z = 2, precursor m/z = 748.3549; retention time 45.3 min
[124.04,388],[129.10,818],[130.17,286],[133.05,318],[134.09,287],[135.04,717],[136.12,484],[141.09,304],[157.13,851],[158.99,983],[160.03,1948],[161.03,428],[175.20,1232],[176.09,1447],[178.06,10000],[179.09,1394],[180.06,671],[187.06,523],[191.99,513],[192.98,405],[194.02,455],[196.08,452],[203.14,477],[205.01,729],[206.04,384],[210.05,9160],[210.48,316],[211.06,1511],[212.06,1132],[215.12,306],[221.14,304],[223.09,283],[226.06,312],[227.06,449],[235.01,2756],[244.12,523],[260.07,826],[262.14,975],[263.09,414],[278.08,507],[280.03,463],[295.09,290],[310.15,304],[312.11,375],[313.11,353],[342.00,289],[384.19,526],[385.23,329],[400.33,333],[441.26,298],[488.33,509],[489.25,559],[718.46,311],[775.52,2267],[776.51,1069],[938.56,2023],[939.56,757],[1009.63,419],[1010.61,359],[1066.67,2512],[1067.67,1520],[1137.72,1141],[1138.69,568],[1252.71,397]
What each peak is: 175.20 = y1 | 488.33 = y4 | 718.46 = y6 | 775.52 = y7 | 938.56 = y8 | 1009.63 = y9 | 1066.67 = y10 | 1137.72 = y11 | 1252.71 = y12 | 157.13 = b2 | 244.12 = b3 | 400.33 = y3-NH3 | 129.10 = a2 | 776.51 = y7+i | 939.56 = y8+i | 1067.67 = y10+i | 1138.69 = y11+i
Candidate sequences:
- VGSN[Deamidated]AGAYGTEALER (probable, 95%)
Modifications: deamidation on N4
Molecular formula: C62H98N18O25
Theoretical neutral mass: 1494.6951 Da
Precursor mass error: +0.1 ppm
Backbone bonds with an ion: 10 of 14
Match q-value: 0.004
Residues whose order the peaks leave open: V1-G2, T10-E11, A12-E14

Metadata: Digest: trypsin. Fragmentation = HCD. The fragment scans are low resolution (about ±0.5 m/z).